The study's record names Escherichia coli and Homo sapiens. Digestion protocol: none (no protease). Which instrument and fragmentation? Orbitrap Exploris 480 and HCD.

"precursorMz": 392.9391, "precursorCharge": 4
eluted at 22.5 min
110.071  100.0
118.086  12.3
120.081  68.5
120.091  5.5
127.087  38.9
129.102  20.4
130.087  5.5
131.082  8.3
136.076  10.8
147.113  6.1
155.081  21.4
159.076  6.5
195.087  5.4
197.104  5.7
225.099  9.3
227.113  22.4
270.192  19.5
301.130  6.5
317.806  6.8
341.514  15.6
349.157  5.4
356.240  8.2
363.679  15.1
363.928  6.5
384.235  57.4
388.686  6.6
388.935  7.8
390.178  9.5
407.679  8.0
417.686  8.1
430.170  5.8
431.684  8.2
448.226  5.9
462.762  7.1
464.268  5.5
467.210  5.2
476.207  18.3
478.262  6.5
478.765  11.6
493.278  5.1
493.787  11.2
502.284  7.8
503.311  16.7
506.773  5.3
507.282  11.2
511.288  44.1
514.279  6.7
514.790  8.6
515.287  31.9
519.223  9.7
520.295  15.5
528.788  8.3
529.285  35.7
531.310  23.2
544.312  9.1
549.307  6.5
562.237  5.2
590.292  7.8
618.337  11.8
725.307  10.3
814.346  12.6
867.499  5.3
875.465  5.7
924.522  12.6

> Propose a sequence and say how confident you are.
RLNFSHGTHEYHA (prob. 99%)

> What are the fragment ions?
y2 +HA at 227.113, y3 +Y at 390.178, y4 +E at 519.223, y7 +GTH at 814.346, y7^2+ at 407.679, y8^2+ +H at 476.207, y8^3+ at 317.806, b2 +RL at 270.192, b3 +N at 384.235, b4 +F at 531.310, b5 +S at 618.337, b10^2+ at 590.292, y8-H2O^2+ at 467.210, b2-NH3^2+ at 127.087, b4-NH3 at 514.279, b8-H2O^2+ at 448.226, a3 at 356.240, a4 at 503.311, prec-NH3^4+ at 388.686, int(GT-CO) at 131.082, int(GT) at 159.076, int(HG) at 195.087, int(SH-CO) at 197.104, int(SH) at 225.099, int(YH) at 301.130, int(HEY) at 430.170, immonium H at 110.071, immonium F at 120.081, immonium Y at 136.076, prec-NH3^4+ iso1 at 388.935

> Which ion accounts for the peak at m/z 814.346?
m/z 814.346 corresponds to y7, i.e. the last 7 residues (GTHEYHA), charge 1+.